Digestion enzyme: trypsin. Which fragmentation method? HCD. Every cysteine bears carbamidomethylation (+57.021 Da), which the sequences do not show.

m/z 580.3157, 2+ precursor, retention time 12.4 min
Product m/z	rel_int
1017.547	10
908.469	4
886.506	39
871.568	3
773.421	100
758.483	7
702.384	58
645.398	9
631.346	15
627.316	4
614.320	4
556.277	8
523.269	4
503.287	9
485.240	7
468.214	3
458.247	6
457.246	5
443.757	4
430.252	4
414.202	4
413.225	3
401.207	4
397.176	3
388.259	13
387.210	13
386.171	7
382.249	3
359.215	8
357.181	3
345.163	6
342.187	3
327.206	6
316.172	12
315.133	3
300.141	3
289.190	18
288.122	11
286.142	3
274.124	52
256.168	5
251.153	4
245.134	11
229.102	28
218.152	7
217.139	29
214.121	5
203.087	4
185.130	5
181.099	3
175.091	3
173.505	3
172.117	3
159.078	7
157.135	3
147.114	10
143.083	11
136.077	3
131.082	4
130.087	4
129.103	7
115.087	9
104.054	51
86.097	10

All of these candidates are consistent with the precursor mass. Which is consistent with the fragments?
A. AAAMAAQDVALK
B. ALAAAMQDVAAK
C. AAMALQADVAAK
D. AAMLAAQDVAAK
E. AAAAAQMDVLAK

The answer is D.

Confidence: very strong, 99%
Peak identities: 773.421 y8, 702.384 y7, 274.124 b3, 104.054 immonium M, 886.506 y9, 217.139 int. ML-CO, 289.190 y3, 631.346 y6, 387.210 b4, 388.259 y4, 316.172 int. AML, 143.083 b2, 245.134 int. ML, 147.114 y1, 1017.547 y10, 86.097 immonium L/I, 503.287 y5, 115.087 a2, 359.215 a4, 129.103 y1-H2O, 386.171 int. AAQD, 218.152 y2, 458.247 b5, 185.130 int. LA, 256.168 int. LAA, 614.320 y6-NH3, 430.252 a5, 130.087 y1-NH3, 443.757 y9^2+, 203.087 int. AM, 414.202 int. AQDV, 315.133 int. AQD, 357.181 int. DVAA, 286.142 int. DVA, 157.135 int. LA-CO, 175.091 int. AM-CO